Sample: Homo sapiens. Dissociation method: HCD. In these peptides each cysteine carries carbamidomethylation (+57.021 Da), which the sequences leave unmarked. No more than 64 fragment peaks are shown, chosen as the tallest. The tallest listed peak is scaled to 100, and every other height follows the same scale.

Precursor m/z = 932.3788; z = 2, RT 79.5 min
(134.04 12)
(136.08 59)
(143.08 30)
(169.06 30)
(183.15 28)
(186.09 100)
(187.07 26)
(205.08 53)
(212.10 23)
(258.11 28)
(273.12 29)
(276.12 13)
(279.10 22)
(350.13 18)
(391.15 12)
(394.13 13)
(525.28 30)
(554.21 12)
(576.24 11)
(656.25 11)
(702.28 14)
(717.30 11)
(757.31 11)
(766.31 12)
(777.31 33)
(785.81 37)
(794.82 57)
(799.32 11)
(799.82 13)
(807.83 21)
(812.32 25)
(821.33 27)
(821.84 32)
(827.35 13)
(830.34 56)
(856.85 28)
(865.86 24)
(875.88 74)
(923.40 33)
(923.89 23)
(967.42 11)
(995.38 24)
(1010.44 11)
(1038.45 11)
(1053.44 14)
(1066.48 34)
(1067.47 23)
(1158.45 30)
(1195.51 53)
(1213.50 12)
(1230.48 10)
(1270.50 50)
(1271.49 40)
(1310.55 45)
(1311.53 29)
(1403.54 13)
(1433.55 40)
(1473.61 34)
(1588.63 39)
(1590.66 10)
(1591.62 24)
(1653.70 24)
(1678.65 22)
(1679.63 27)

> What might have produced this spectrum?
1. GQSGTYGCRVEDYDAAD (confident, 99%)

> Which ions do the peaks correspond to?
134.04 is y1; 205.08 is y2; 276.12 is y3; 391.15 is y4; 554.21 is y5; 1053.44 is y9; 1213.50 is y10; 1270.50 is y11; 1433.55 is y12; 717.30 is y12^2; 1591.62 is y14; 1678.65 is y15; 186.09 is b2; 273.12 is b3; 967.42 is b9; 1066.48 is b10; 1195.51 is b11; 1310.55 is b12; 1473.61 is b13; 1588.63 is b14; 794.82 is b14^2; 830.34 is b15^2; 865.86 is b16^2; 187.07 is y2-H2O; 258.11 is y3-H2O; 169.06 is b2-NH3; 576.24 is b6-H2O; 785.81 is b14-H2O^2; 821.33 is b15-H2O^2; 856.85 is b16-H2O^2; 143.08 is internal AA; 279.10 is internal DY; 350.13 is internal YDA; 394.13 is internal DYD; 136.08 is immonium Y; 821.84 is b15-H2O^2+i

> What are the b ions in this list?
b2, b3, b9, b10, b11, b12, b13, b14, b15 and b16.

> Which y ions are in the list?
y1, y2, y3, y4, y5, y9, y10, y11, y12, y14 and y15.